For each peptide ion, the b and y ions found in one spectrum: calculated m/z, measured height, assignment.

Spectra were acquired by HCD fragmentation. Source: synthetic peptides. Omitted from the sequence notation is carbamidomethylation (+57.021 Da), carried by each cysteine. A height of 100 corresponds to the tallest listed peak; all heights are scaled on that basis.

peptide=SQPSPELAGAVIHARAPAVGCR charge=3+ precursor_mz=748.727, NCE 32
m/z = 175.12, relInt = 7, ann = y1;
m/z = 216.10, relInt = 20, ann = b2;
m/z = 604.33, relInt = 4, ann = y11(2+);
m/z = 653.86, relInt = 3, ann = y12(2+);
m/z = 659.33, relInt = 4, ann = y6;
m/z = 689.38, relInt = 6, ann = y13(2+);
m/z = 717.89, relInt = 31, ann = y14(2+);
m/z = 730.37, relInt = 6, ann = y7;
m/z = 753.41, relInt = 44, ann = y15(2+);
m/z = 809.95, relInt = 36, ann = y16(2+);
m/z = 874.47, relInt = 17, ann = y17(2+);
m/z = 923.00, relInt = 71, ann = y18(2+);
m/z = 957.50, relInt = 4, ann = y9;
m/z = 966.52, relInt = 16, ann = y19(2+);
m/z = 1015.04, relInt = 100, ann = y20(2+)

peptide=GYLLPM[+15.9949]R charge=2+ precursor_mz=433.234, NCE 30
m/z = 175.12, relInt = 10, ann = y1;
m/z = 221.09, relInt = 63, ann = b2;
m/z = 266.65, relInt = 3, ann = y4(2+);
m/z = 322.15, relInt = 1, ann = y2;
m/z = 334.18, relInt = 41, ann = b3;
m/z = 419.21, relInt = 100, ann = y3;
m/z = 532.29, relInt = 45, ann = y4;
m/z = 645.38, relInt = 44, ann = y5

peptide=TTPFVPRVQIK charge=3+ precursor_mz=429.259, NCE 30
m/z = 147.11, relInt = 16, ann = y1;
m/z = 203.10, relInt = 33, ann = b2;
m/z = 260.20, relInt = 11, ann = y2;
m/z = 370.74, relInt = 11, ann = y6(2+);
m/z = 420.28, relInt = 15, ann = y7(2+);
m/z = 487.32, relInt = 1, ann = y4;
m/z = 493.81, relInt = 29, ann = y8(2+);
m/z = 542.34, relInt = 100, ann = y9(2+);
m/z = 592.86, relInt = 1, ann = y10(2+);
m/z = 643.42, relInt = 2, ann = y5;
m/z = 740.48, relInt = 77, ann = y6;
m/z = 839.55, relInt = 32, ann = y7;
m/z = 986.61, relInt = 24, ann = y8

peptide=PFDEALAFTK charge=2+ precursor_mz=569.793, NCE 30
m/z = 147.11, relInt = 59, ann = y1;
m/z = 245.13, relInt = 44, ann = b2;
m/z = 248.16, relInt = 38, ann = y2;
m/z = 360.16, relInt = 37, ann = b3;
m/z = 395.23, relInt = 30, ann = y3;
m/z = 466.27, relInt = 30, ann = y4;
m/z = 489.20, relInt = 15, ann = b4;
m/z = 560.24, relInt = 10, ann = b5;
m/z = 579.35, relInt = 20, ann = y5;
m/z = 650.39, relInt = 24, ann = y6;
m/z = 673.32, relInt = 17, ann = b6;
m/z = 779.43, relInt = 26, ann = y7;
m/z = 894.46, relInt = 100, ann = y8;
m/z = 1041.53, relInt = 92, ann = y9

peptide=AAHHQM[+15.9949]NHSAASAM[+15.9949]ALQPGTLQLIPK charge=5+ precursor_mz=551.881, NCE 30
m/z = 147.11, relInt = 22, ann = y1;
m/z = 244.17, relInt = 95, ann = y2;
m/z = 357.25, relInt = 7, ann = y3;
m/z = 417.20, relInt = 6, ann = b4;
m/z = 420.52, relInt = 5, ann = b12(3+);
m/z = 444.20, relInt = 5, ann = b13(3+);
m/z = 470.33, relInt = 20, ann = y4;
m/z = 472.20, relInt = 5, ann = b8(2+);
m/z = 483.80, relInt = 18, ann = y9(2+);
m/z = 493.21, relInt = 26, ann = b14(3+);
m/z = 515.72, relInt = 13, ann = b9(2+);
m/z = 545.26, relInt = 6, ann = b5;
m/z = 551.24, relInt = 13, ann = b10(2+);
m/z = 586.75, relInt = 30, ann = b11(2+);
m/z = 598.39, relInt = 23, ann = y5;
m/z = 630.27, relInt = 39, ann = b12(2+);
m/z = 665.79, relInt = 100, ann = b13(2+);
m/z = 739.31, relInt = 87, ann = b14(2+);
m/z = 774.83, relInt = 61, ann = b15(2+);
m/z = 831.37, relInt = 6, ann = b16(2+);
m/z = 869.55, relInt = 6, ann = y8;
m/z = 895.40, relInt = 16, ann = b17(2+);
m/z = 966.60, relInt = 37, ann = y9

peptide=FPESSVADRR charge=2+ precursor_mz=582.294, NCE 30
m/z = 175.12, relInt = 43, ann = y1;
m/z = 245.13, relInt = 15, ann = b2;
m/z = 331.22, relInt = 90, ann = y2;
m/z = 352.20, relInt = 2, ann = y6(2+);
m/z = 374.17, relInt = 11, ann = b3;
m/z = 395.71, relInt = 44, ann = y7(2+);
m/z = 446.25, relInt = 2, ann = y3;
m/z = 460.23, relInt = 22, ann = y8(2+);
m/z = 461.20, relInt = 6, ann = b4;
m/z = 508.76, relInt = 100, ann = y9(2+);
m/z = 517.28, relInt = 6, ann = y4;
m/z = 703.38, relInt = 3, ann = y6;
m/z = 790.42, relInt = 8, ann = y7;
m/z = 833.37, relInt = 51, ann = b8;
m/z = 919.46, relInt = 9, ann = y8;
m/z = 989.47, relInt = 13, ann = b9

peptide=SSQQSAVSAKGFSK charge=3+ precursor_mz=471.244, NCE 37
m/z = 147.11, relInt = 17, ann = y1;
m/z = 175.07, relInt = 23, ann = b2;
m/z = 234.14, relInt = 24, ann = y2;
m/z = 283.67, relInt = 3, ann = y5(2+);
m/z = 303.13, relInt = 2, ann = b3;
m/z = 319.19, relInt = 3, ann = y6(2+);
m/z = 362.70, relInt = 23, ann = y7(2+);
m/z = 381.21, relInt = 9, ann = y3;
m/z = 412.24, relInt = 16, ann = y8(2+);
m/z = 431.19, relInt = 2, ann = b4;
m/z = 438.23, relInt = 55, ann = y4;
m/z = 447.76, relInt = 8, ann = y9(2+);
m/z = 491.27, relInt = 28, ann = y10(2+);
m/z = 518.22, relInt = 2, ann = b5;
m/z = 555.30, relInt = 2, ann = y11(2+);
m/z = 566.33, relInt = 31, ann = y5;
m/z = 589.26, relInt = 1, ann = b6;
m/z = 637.37, relInt = 27, ann = y6;
m/z = 724.40, relInt = 100, ann = y7;
m/z = 823.47, relInt = 30, ann = y8;
m/z = 894.50, relInt = 14, ann = y9;
m/z = 981.54, relInt = 17, ann = y10;
m/z = 1109.59, relInt = 1, ann = y11

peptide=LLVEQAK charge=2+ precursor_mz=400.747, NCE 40
m/z = 147.11, relInt = 62, ann = y1;
m/z = 218.15, relInt = 100, ann = y2;
m/z = 227.18, relInt = 34, ann = b2;
m/z = 346.21, relInt = 51, ann = y3;
m/z = 475.25, relInt = 67, ann = y4;
m/z = 574.32, relInt = 81, ann = y5;
m/z = 687.40, relInt = 22, ann = y6

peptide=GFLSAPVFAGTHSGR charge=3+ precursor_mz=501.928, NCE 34
m/z = 175.12, relInt = 3, ann = y1;
m/z = 205.10, relInt = 37, ann = b2;
m/z = 228.62, relInt = 2, ann = y4(2+);
m/z = 232.14, relInt = 3, ann = y2;
m/z = 279.14, relInt = 1, ann = y5(2+);
m/z = 307.65, relInt = 4, ann = y6(2+);
m/z = 318.18, relInt = 9, ann = b3;
m/z = 319.17, relInt = 11, ann = y3;
m/z = 343.17, relInt = 6, ann = y7(2+);
m/z = 405.21, relInt = 4, ann = b4;
m/z = 416.71, relInt = 38, ann = y8(2+);
m/z = 456.23, relInt = 13, ann = y4;
m/z = 466.24, relInt = 12, ann = y9(2+);
m/z = 476.25, relInt = 1, ann = b5;
m/z = 514.77, relInt = 100, ann = y10(2+);
m/z = 550.29, relInt = 16, ann = y11(2+);
m/z = 557.28, relInt = 9, ann = y5;
m/z = 573.30, relInt = 2, ann = b6;
m/z = 593.80, relInt = 8, ann = y12(2+);
m/z = 614.30, relInt = 56, ann = y6;
m/z = 650.34, relInt = 2, ann = y13(2+);
m/z = 685.34, relInt = 56, ann = y7;
m/z = 832.41, relInt = 94, ann = y8;
m/z = 931.47, relInt = 19, ann = y9;
m/z = 1028.53, relInt = 17, ann = y10;
m/z = 1099.56, relInt = 1, ann = y11;
m/z = 1186.60, relInt = 1, ann = y12

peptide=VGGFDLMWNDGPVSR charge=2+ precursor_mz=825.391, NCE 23
m/z = 157.10, relInt = 2, ann = b2;
m/z = 175.12, relInt = 9, ann = y1;
m/z = 214.12, relInt = 4, ann = b3;
m/z = 262.15, relInt = 31, ann = y2;
m/z = 361.19, relInt = 7, ann = b4;
m/z = 458.27, relInt = 16, ann = y4;
m/z = 476.21, relInt = 25, ann = b5;
m/z = 515.29, relInt = 44, ann = y5;
m/z = 531.25, relInt = 1, ann = y9(2+);
m/z = 587.79, relInt = 1, ann = y10(2+);
m/z = 589.30, relInt = 25, ann = b6;
m/z = 630.32, relInt = 21, ann = y6;
m/z = 645.30, relInt = 2, ann = y11(2+);
m/z = 718.84, relInt = 5, ann = y12(2+);
m/z = 720.34, relInt = 38, ann = b7;
m/z = 744.36, relInt = 61, ann = y7;
m/z = 747.35, relInt = 11, ann = y13(2+);
m/z = 775.86, relInt = 10, ann = y14(2+);
m/z = 906.42, relInt = 19, ann = b8;
m/z = 930.44, relInt = 100, ann = y8;
m/z = 1020.46, relInt = 6, ann = b9;
m/z = 1061.48, relInt = 57, ann = y9;
m/z = 1135.49, relInt = 13, ann = b10;
m/z = 1174.57, relInt = 19, ann = y10;
m/z = 1192.51, relInt = 3, ann = b11;
m/z = 1289.59, relInt = 16, ann = y11;
m/z = 1388.63, relInt = 7, ann = b13;
m/z = 1475.66, relInt = 2, ann = b14;
m/z = 1493.68, relInt = 1, ann = y13

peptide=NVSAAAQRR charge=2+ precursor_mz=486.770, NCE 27
m/z = 175.12, relInt = 100, ann = y1;
m/z = 214.12, relInt = 26, ann = b2;
m/z = 301.15, relInt = 7, ann = b3;
m/z = 380.21, relInt = 15, ann = y7(2+);
m/z = 429.75, relInt = 5, ann = y8(2+);
m/z = 443.22, relInt = 5, ann = b5;
m/z = 601.35, relInt = 4, ann = y5;
m/z = 672.39, relInt = 6, ann = y6;
m/z = 759.42, relInt = 26, ann = y7;
m/z = 798.42, relInt = 16, ann = b8

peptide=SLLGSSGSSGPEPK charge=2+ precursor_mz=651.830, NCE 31
m/z = 147.11, relInt = 12, ann = y1;
m/z = 201.12, relInt = 88, ann = b2;
m/z = 244.17, relInt = 25, ann = y2;
m/z = 314.21, relInt = 14, ann = b3;
m/z = 351.18, relInt = 3, ann = y7(2+);
m/z = 371.23, relInt = 5, ann = b4;
m/z = 423.20, relInt = 2, ann = y9(2+);
m/z = 466.72, relInt = 6, ann = y10(2+);
m/z = 470.26, relInt = 6, ann = y4;
m/z = 527.28, relInt = 11, ann = y5;
m/z = 551.77, relInt = 14, ann = y12(2+);
m/z = 608.31, relInt = 4, ann = y13(2+);
m/z = 614.31, relInt = 9, ann = y6;
m/z = 701.35, relInt = 9, ann = y7;
m/z = 758.37, relInt = 27, ann = y8;
m/z = 845.40, relInt = 34, ann = y9;
m/z = 932.43, relInt = 29, ann = y10;
m/z = 989.45, relInt = 100, ann = y11;
m/z = 1102.54, relInt = 34, ann = y12

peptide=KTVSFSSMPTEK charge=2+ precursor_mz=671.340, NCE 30
m/z = 147.11, relInt = 18, ann = y1;
m/z = 230.15, relInt = 20, ann = b2;
m/z = 276.16, relInt = 12, ann = y2;
m/z = 329.22, relInt = 16, ann = b3;
m/z = 377.20, relInt = 8, ann = y3;
m/z = 416.25, relInt = 7, ann = b4;
m/z = 474.26, relInt = 100, ann = y4;
m/z = 563.32, relInt = 8, ann = b5;
m/z = 598.29, relInt = 4, ann = b11(2+);
m/z = 605.30, relInt = 12, ann = y5;
m/z = 650.35, relInt = 5, ann = b6;
m/z = 692.33, relInt = 19, ann = y6;
m/z = 737.38, relInt = 5, ann = b7;
m/z = 779.36, relInt = 45, ann = y7;
m/z = 868.42, relInt = 30, ann = b8;
m/z = 926.43, relInt = 37, ann = y8;
m/z = 965.48, relInt = 2, ann = b9;
m/z = 1013.46, relInt = 95, ann = y9;
m/z = 1066.52, relInt = 8, ann = b10;
m/z = 1112.53, relInt = 76, ann = y10;
m/z = 1195.57, relInt = 24, ann = b11;
m/z = 1213.58, relInt = 76, ann = y11

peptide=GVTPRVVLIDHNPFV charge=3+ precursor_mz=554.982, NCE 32
m/z = 118.09, relInt = 12, ann = y1;
m/z = 157.10, relInt = 10, ann = b2;
m/z = 258.14, relInt = 4, ann = b3;
m/z = 265.15, relInt = 5, ann = y2;
m/z = 305.69, relInt = 1, ann = b6(2+);
m/z = 355.22, relInt = 1, ann = b7(2+);
m/z = 362.21, relInt = 8, ann = y3;
m/z = 411.76, relInt = 1, ann = b8(2+);
m/z = 476.25, relInt = 2, ann = y4;
m/z = 511.30, relInt = 1, ann = b5;
m/z = 525.82, relInt = 1, ann = b10(2+);
m/z = 594.35, relInt = 20, ann = b11(2+);
m/z = 610.37, relInt = 3, ann = b6;
m/z = 613.31, relInt = 1, ann = y5;
m/z = 651.37, relInt = 100, ann = b12(2+);
m/z = 699.90, relInt = 19, ann = b13(2+);
m/z = 703.40, relInt = 4, ann = y12(2+);
m/z = 709.44, relInt = 6, ann = b7;
m/z = 728.34, relInt = 2, ann = y6;
m/z = 753.92, relInt = 7, ann = y13(2+);
m/z = 773.43, relInt = 4, ann = b14(2+);
m/z = 822.52, relInt = 6, ann = b8;
m/z = 841.42, relInt = 1, ann = y7;
m/z = 935.60, relInt = 4, ann = b9;
m/z = 954.50, relInt = 1, ann = y8;
m/z = 1050.63, relInt = 9, ann = b10;
m/z = 1187.69, relInt = 1, ann = b11;
m/z = 1301.73, relInt = 1, ann = b12